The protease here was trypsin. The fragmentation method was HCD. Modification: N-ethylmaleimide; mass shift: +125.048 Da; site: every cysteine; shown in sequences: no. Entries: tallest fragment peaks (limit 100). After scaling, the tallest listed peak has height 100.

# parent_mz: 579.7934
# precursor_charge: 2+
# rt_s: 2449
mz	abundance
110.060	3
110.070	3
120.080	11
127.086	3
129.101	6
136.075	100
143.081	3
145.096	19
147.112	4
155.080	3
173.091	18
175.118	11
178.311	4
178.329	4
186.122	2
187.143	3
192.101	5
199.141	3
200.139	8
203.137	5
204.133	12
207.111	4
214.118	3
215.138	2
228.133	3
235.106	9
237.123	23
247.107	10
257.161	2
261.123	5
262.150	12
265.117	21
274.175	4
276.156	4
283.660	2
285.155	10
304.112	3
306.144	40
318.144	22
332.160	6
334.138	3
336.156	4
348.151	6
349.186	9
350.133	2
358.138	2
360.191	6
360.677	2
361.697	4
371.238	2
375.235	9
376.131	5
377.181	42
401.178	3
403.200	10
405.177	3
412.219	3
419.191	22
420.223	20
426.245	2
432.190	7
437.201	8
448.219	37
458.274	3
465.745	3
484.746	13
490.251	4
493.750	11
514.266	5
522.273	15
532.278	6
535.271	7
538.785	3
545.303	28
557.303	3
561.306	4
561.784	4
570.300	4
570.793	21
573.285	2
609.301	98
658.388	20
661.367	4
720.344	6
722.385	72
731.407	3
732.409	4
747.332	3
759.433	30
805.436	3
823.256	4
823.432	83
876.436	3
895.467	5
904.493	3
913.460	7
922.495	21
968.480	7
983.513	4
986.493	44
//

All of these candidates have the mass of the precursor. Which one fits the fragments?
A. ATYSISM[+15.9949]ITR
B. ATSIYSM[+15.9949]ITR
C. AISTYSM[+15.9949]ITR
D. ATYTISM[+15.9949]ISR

ATYTISM[+15.9949]ISR, choice D. The matched b and y ions number 7 for A, 4 for B, 1 for C and 14 for D.

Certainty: very strong
Fragment annotation: 136.075 = immonium Y; 145.096 = a2; 155.080 = b2-H2O; 173.091 = b2; 175.118 = y1; 187.143 = internal-TI-CO; 215.138 = internal-TI; 237.123 = internal-TY-CO; 247.107 = internal-TY-H2O; 262.150 = y2; 265.117 = internal-TY; 318.144 = b3-H2O; 336.156 = b3; 361.697 = y6++; 375.235 = y3; 412.219 = y7++; 419.191 = b4-H2O; 437.201 = b4; 458.274 = y4-CH4SO; 484.746 = y8-H2O++; 493.750 = y8++; 522.273 = y4; 532.278 = b5-H2O; 535.271 = y9-H2O++; 545.303 = y5-CH4SO; 570.793 = parent-H2O++; 609.301 = y5; 658.388 = y6-CH4SO; 722.385 = y6; 759.433 = y7-CH4SO; 823.432 = y7; 922.495 = y8-CH4SO; 968.480 = y8-H2O; 986.493 = y8